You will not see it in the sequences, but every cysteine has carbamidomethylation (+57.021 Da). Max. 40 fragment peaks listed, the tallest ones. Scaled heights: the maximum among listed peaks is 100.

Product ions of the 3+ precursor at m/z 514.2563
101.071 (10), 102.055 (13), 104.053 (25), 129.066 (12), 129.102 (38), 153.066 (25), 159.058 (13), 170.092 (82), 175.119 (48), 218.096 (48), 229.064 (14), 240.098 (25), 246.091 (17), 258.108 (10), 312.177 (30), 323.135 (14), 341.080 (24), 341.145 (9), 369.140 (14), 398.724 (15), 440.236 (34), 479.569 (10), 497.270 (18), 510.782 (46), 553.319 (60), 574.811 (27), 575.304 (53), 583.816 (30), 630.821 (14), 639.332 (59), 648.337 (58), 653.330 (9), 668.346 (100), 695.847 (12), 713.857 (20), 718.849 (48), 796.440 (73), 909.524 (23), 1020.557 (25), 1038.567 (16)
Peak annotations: imm Q at 101.071, imm E at 102.055, imm M at 104.053, y1 at 175.119, a2 at 218.096, b2-NH3 at 229.064, int(EQ-H2O) at 240.098, b2 at 246.091, int(EQ) at 258.108, y2 at 312.177, y6++ at 398.724, y3 at 440.236, y8-H2O++ at 510.782, y4 at 553.319, y9-H2O++ at 574.811, y9-NH3++ at 575.304, y9++ at 583.816, y10-H2O++ at 639.332, y10++ at 648.337, y5 at 668.346, y11++ at 713.857, y6 at 796.440, y7 at 909.524, y8-H2O at 1020.557, y8 at 1038.567
Proposed peptide: NMEQT[Formyl]IKDLQHR [0.90]
Mods: formylation on T5
Chemical formula: C63H105N21O22S
Error: +0.5 ppm
Bond coverage: 11 of 11
Precursor neutral mass: 1539.747 Da

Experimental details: Species of origin: Homo sapiens. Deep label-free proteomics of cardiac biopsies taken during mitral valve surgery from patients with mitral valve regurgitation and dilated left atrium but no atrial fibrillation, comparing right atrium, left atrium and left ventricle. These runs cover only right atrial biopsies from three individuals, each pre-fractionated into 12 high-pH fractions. Conditions of this sample: material: right atrium biopsy; clinical group: mitral valve regurgitation; fraction: 1. Proteolytic enzyme: trypsin. Setup: Q Exactive, HCD.